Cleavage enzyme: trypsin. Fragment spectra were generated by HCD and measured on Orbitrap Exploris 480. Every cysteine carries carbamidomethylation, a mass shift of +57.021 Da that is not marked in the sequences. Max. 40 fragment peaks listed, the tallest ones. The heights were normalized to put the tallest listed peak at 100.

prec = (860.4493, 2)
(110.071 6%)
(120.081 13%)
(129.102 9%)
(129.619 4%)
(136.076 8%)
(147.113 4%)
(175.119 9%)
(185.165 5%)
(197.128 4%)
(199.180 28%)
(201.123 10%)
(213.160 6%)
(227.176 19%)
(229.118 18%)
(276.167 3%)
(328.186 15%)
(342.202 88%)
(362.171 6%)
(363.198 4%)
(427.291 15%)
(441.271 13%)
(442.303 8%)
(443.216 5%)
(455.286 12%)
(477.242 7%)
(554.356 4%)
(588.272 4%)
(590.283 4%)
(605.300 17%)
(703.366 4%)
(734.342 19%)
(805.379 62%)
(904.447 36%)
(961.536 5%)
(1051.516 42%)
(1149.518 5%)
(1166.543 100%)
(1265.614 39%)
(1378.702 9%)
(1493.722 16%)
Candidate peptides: {"LLDLVDFVAEQNSTR": 0.99}
Modified residues: none
Theoretical neutral mass: 1718.8839 Da
Intensity explained: 92%
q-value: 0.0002
Measured neutral mass: 1718.884 Da
Labelled peaks:
(110.071 6%) ?
(120.081 13%) imm F
(129.102 9%) ?
(129.619 4%) ?
(136.076 8%) ?
(147.113 4%) ?
(175.119 9%) y1
(185.165 5%) LV-CO internal
(197.128 4%) ?
(199.180 28%) a2
(201.123 10%) LD-CO internal
(213.160 6%) LV internal
(227.176 19%) b2
(229.118 18%) LD internal
(276.167 3%) y2
(328.186 15%) DLV internal
(342.202 88%) b3
(362.171 6%) VDF internal
(363.198 4%) y3
(427.291 15%) a4
(441.271 13%) LDLV internal
(442.303 8%) ?
(443.216 5%) DLVD internal
(455.286 12%) b4
(477.242 7%) y4
(554.356 4%) b5
(588.272 4%) y5-NH3
(590.283 4%) ?
(605.300 17%) y5
(703.366 4%) ?
(734.342 19%) y6
(805.379 62%) y7
(904.447 36%) y8
(961.536 5%) ?
(1051.516 42%) y9
(1149.518 5%) y10-NH3
(1166.543 100%) y10
(1265.614 39%) y11
(1378.702 9%) y12
(1493.722 16%) y13